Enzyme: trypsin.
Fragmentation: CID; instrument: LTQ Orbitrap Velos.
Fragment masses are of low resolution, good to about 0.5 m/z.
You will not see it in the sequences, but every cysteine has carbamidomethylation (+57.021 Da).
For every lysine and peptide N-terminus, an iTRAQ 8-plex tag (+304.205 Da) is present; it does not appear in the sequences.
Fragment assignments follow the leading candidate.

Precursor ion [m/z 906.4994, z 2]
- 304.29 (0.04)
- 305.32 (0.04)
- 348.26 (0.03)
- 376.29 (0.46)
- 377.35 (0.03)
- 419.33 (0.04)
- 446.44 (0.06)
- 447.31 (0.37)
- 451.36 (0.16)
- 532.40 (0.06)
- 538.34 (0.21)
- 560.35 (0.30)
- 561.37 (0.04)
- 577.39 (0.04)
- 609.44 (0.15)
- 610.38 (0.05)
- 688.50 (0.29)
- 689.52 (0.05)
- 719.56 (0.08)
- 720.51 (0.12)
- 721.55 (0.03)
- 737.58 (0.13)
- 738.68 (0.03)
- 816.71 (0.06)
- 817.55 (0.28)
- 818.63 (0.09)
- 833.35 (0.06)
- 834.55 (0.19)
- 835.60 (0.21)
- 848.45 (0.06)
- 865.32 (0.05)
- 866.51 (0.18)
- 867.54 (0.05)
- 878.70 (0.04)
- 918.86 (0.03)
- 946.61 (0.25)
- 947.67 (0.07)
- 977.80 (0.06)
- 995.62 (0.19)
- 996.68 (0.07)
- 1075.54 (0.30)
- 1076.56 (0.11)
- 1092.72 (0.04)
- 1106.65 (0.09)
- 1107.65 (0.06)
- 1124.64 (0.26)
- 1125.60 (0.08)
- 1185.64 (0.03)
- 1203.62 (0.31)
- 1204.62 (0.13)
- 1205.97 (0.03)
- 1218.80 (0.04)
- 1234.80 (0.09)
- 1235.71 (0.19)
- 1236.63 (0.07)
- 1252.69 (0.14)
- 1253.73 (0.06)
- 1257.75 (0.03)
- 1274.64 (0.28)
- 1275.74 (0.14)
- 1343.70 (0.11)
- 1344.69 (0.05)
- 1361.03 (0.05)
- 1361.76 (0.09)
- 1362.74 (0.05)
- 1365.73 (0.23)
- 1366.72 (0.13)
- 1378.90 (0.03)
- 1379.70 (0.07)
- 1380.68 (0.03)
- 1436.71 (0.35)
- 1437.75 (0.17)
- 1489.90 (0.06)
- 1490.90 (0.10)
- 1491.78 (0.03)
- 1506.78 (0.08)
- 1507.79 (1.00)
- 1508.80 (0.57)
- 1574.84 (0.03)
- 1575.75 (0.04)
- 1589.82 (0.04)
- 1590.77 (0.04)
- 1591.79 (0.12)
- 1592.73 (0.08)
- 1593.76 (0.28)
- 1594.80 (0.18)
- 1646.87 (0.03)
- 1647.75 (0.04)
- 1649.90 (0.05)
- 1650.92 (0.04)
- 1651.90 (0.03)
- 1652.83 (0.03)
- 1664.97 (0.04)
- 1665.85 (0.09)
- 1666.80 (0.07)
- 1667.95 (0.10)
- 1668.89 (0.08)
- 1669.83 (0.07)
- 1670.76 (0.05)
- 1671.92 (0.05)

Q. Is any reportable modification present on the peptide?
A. Negative.

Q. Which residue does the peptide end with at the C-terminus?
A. K (lysine).

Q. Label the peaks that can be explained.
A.
451.36,y1 +K
538.34,y2 +S
609.44,y3 +A
737.58,y4 +Q
866.51,y5 +E
995.62,y6 +E
1124.64,y7 +E
1252.69,y8 +Q
1365.73,y9 +L
1436.71,y10 +A
376.29,b1 +A
447.31,b2 +A
560.35,b3 +L
688.50,b4 +Q
817.55,b5 +E
946.61,b6 +E
1075.54,b7 +E
1203.62,b8 +Q
1274.64,b9 +A
1361.76,b10 +S
720.51,y4-NH3
848.45,y5-H2O
1106.65,y7-H2O
1235.71,y8-NH3
1185.64,b8-H2O
1257.75,b9-NH3
1343.70,b10-H2O
348.26,a1
419.33,a2
532.40,a3
377.35,b1 isotope
561.37,b3 isotope
610.38,y3 isotope
689.52,b4 isotope
721.55,y4-NH3 isotope
738.68,y4 isotope
818.63,b5 isotope
867.54,y5 isotope
947.67,b6 isotope
996.68,y6 isotope
1076.56,b7 isotope
1125.60,y7 isotope
1204.62,b8 isotope
1236.63,y8-NH3 isotope
1253.73,y8 isotope
1275.74,b9 isotope
1362.74,b10 isotope
1366.72,y9 isotope
1437.75,y10 isotope

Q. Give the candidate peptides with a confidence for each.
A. AALQEEEQASK (very high)

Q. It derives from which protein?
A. Kinesin-like protein KIF2A (Kif2a, Q9WV63, Rattus norvegicus), residues 685 to 695; it is shared, with other genes numbering 1.

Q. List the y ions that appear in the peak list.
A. y1, y2, y3, y4, y5, y6, y7, y8, y9 and y10.

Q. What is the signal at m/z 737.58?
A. That's y4 at m/z 737.58, in other words the last 4 residues (QASK), charge 1+.